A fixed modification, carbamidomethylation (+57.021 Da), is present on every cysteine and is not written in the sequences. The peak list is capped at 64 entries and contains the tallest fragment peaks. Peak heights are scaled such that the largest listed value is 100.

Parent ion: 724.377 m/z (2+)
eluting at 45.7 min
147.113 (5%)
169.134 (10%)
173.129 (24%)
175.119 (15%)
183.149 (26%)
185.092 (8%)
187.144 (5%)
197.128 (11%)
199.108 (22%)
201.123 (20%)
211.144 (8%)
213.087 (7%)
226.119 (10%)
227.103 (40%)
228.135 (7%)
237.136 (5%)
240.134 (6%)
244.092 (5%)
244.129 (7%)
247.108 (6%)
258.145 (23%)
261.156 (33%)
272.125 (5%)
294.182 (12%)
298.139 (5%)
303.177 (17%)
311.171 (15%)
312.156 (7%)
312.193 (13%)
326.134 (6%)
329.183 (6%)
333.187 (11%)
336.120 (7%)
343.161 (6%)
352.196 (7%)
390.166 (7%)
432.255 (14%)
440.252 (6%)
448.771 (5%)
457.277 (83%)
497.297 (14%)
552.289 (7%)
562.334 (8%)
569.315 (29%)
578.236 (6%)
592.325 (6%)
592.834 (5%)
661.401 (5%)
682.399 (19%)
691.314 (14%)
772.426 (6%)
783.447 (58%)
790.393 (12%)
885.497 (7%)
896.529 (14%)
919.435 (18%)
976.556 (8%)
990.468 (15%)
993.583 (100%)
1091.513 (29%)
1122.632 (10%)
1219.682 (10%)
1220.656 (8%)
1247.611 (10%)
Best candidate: [+42.0106]-ADPEPITIHVGTR, secure, 99%
Formula: C63H102N18O21
Calculated monoisotopic mass: 1446.7467 Da
Share of listed intensity explained: 40%
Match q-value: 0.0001
Protein: Porphobilinogen deaminase (MMYC01_205761, A0A175W0I6)
Location: 2-14
Protein's organism: Madurella mycetomatis
Measured neutral mass: 1446.739 Da
Residues whose order the peaks leave open: A1-D2, G11-T12
Ions assigned:
y1: 175.119
internal PIT-H2O: 294.182
a3: 298.139
internal PIT: 312.193
b3: 326.134
y3: 333.187
internal TIH: 352.196
y4: 432.255
y8-NH3 2+: 440.252
y8 2+: 448.771
y9 2+: 497.297
y5-NH3: 552.289
internal PITIH: 562.334
y5: 569.315
internal PITIHV: 661.401
y6: 682.399
y7: 783.447
y8: 896.529
y9-NH3: 976.556
y9: 993.583
y10: 1122.632
y11: 1219.682
Probable second peptide in the scan: SLGVTAEVICDAGR (2+, m/z 724.36): b2 201.123, b3 258.145, y3 303.177, y5 578.236, y6 691.314, y7 790.393, y8 919.435, y9 990.468, y10 1091.513, y12 1247.611

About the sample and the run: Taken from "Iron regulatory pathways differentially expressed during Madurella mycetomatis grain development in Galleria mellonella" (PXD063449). The biological source of the sample is Madurella mycetomatis. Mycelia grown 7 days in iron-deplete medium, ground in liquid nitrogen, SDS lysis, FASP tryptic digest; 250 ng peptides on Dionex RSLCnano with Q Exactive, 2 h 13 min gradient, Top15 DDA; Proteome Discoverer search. Protein digestion was performed with trypsin. Acquisition: HCD on Q Exactive.